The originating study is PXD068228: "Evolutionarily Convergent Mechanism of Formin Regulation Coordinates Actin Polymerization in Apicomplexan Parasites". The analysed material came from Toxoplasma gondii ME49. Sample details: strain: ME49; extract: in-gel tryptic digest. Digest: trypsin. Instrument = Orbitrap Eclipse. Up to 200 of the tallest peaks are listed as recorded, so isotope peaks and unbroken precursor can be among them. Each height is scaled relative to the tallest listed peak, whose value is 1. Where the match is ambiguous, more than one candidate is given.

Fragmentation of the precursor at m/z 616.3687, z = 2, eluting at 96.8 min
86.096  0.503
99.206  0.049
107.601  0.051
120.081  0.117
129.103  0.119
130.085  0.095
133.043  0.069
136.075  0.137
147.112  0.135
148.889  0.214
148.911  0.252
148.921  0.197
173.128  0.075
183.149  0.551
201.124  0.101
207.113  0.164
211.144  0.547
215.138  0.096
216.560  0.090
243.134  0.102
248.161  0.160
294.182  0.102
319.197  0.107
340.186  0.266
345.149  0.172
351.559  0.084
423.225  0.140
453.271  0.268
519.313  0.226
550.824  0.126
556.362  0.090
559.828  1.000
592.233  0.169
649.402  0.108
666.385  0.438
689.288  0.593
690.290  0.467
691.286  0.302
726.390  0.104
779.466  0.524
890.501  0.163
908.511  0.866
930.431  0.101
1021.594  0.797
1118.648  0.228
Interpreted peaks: 147.112 is y1 | 248.161 is y2 | 319.197 is y3 | 519.313 is y5 | 666.385 is y6 | 779.466 is y7 | 908.511 is y8 | 1021.594 is y9 | 1118.648 is y10 | 559.828 is y10(2+) | 211.144 is b2 | 453.271 is b4 | 129.103 is y1-H2O | 130.085 is y1-NH3 | 890.501 is y8-H2O | 550.824 is y10-H2O(2+) | 183.149 is a2 | 173.128 is int. SL-CO | 201.124 is int. SL | 215.138 is int. LE-CO | 243.134 is int. LE | 340.186 is int. PLE | 86.096 is L/I immonium | 120.081 is F immonium
Putative peptide: LPLELFSLATK
Confidence: 0.99
Formula: C59H98N12O16
Precursor mass error: +0.4 ppm
Backbone bonds with an ion: 9 of 10
Source protein: Myb family DNA-binding domain-containing protein (TGME49_321450, S8FBK3)
Residues: 1211-1221
Precursor neutral mass: 1230.723 Da